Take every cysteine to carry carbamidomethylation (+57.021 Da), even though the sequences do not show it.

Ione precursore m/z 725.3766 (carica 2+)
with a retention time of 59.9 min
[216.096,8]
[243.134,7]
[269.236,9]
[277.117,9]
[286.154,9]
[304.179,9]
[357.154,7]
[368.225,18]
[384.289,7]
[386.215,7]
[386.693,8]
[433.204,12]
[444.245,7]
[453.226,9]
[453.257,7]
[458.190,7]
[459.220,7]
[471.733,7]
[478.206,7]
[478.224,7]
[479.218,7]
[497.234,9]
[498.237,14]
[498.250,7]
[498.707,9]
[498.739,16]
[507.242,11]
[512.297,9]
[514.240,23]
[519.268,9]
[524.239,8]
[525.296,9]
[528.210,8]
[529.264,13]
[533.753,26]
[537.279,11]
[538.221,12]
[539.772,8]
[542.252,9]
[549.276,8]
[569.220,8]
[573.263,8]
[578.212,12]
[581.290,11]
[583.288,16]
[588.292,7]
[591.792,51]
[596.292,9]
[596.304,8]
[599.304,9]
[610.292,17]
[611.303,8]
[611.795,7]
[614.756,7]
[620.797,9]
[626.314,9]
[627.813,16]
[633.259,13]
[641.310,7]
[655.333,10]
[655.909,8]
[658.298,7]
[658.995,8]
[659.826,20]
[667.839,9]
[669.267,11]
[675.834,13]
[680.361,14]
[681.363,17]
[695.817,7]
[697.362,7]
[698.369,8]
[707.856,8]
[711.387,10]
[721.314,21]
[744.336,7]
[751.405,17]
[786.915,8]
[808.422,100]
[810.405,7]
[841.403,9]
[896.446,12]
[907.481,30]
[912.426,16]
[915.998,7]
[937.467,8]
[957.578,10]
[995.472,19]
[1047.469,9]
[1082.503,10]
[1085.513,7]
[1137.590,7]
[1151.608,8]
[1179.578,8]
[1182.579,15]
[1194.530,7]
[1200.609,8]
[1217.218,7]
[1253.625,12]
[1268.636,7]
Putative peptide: VPAPSIEDICHVL
Confidence: fairly high, 85%
Runners-up: anything else - very low, 15%
Elemental formula: C64H104N16O20S | Calculated monoisotopic mass: 1448.7334 Da | Error: +3.7 ppm | Cleavages seen: 7 of 12 | From protein: Replication factor C subunit 3 (RFC3, P40938) | Location: 184-196 | Species: Homo sapiens | Measured neutral mass: 1448.739 Da | Cleavage: one end was not made by the enzyme | Residues whose order the peaks leave open: S5-C10
Peak assignments: 368.225 is y_3 | 1085.513 is y_9 | 1182.579 is y_10 | 591.792 is y_10^2 | 1253.625 is y_11 | 675.834 is y_12^2 | 1082.503 is b_10 | 610.292 is b_11^2 | 659.826 is b_12^2

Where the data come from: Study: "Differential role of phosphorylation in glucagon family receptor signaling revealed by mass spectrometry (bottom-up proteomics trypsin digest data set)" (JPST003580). The origin of the sample is Homo sapiens. The sample: strain: FreeStyle 293-F; material: cells; treatment: glucagon (1-29); dose: 1 µM; time: 10 min. Proteolysis was carried out with trypsin.